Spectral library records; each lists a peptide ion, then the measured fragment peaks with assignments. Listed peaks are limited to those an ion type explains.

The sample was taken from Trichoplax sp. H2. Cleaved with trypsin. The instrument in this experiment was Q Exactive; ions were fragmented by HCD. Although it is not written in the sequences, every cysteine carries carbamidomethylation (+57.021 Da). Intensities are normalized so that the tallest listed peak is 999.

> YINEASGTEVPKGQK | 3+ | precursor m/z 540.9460
84.04, 82 = immonium E-H2O
84.08, 94 = immonium K-NH3
86.10, 454 = immonium L/I
87.06, 109 = immonium N
101.07, 54 = immonium Q
102.06, 99 = immonium E
129.10, 167 = y(1)-H2O
130.09, 52 = y(1)-NH3
136.08, 999 = immonium Y
147.11, 65 = y(1)
216.10, 114 = int ASG
226.08, 74 = int NE-H2O
226.15, 46 = int PK
228.13, 20 = int IN
244.09, 213 = int NE
249.16, 611 = a(2)
277.15, 83 = b(2)
279.17, 18 = y(5)(2+)
315.13, 94 = int NEA
332.19, 48 = y(3)
515.78, 34 = y(10)(2+)
557.34, 252 = y(5)
656.41, 48 = y(6)
943.51, 39 = y(9)
1030.55, 30 = y(10)
Estimated confidence: very high